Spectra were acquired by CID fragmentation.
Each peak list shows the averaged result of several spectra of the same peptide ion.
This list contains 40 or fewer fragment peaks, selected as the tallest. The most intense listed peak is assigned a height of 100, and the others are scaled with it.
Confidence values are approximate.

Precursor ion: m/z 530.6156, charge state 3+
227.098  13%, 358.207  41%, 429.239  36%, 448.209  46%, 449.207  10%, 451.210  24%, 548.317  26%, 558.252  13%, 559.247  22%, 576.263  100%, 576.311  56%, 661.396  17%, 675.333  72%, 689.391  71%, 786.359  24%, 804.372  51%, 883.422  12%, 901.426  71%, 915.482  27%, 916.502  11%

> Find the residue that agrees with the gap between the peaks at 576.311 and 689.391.
They sit 113.080 apart, and that matches leucine or isoleucine (L/I) (residue mass 113.084).

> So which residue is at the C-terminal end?
Arginine, i.e. R.

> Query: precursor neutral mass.
1588.825 Da [(m/z − 1.00728) × 3].

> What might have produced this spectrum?
PFLAFLPEVQSADR (99%)

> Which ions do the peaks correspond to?
int PE (227.098) | b3 (358.207) | b4 (429.239) | y4 (448.209) | y4 M+1 (449.207) | y8²⁺ (451.210) | a5 (548.317) | y5-H2O (558.252) | y5-NH3 (559.247) | y5 (576.263) | b5 (576.311) | a6 (661.396) | y6 (675.333) | b6 (689.391) | y7-H2O (786.359) | y7 (804.372) | y8-H2O (883.422) | y8 (901.426) | b8 (915.482)

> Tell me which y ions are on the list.
y4, y5, y6, y7 and y8.

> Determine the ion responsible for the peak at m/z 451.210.
m/z 451.210 is identified as y8²⁺, representing the last 8 residues (PEVQSADR), charge 2+.